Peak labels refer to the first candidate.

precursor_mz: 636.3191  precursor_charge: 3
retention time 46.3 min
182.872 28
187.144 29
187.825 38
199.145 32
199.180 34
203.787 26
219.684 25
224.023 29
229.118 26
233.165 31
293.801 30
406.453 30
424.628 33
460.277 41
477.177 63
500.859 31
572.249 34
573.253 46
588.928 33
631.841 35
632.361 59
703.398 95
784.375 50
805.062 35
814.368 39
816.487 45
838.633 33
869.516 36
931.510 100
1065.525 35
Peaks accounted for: y4 460.277 | b4 477.177 | b5-H2O 572.249 | y6 632.361 | y7 703.398 | y8 816.487 | y9 931.510
Candidates:
1. M[Oxidation]NNTIAESVDLATAIAEK (good, 90%)
Modifications: oxidation on M1 | Molecular formula: C79H135N21O31S | Calculated monoisotopic mass: 1905.9354 Da | Explained intensity: 36% | Measured neutral mass: 1905.935 Da

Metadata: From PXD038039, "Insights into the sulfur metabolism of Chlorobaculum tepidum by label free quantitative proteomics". Organism(s): Chlorobaculum tepidum TLS. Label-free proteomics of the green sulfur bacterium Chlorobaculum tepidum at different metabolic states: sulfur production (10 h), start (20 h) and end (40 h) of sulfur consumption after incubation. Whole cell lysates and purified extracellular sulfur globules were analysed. Conditions of this sample: material: extracellular sulfur globules; time: 40 hours post incubation. The peptides result from digestion with trypsin. Method used for fragmentation: HCD.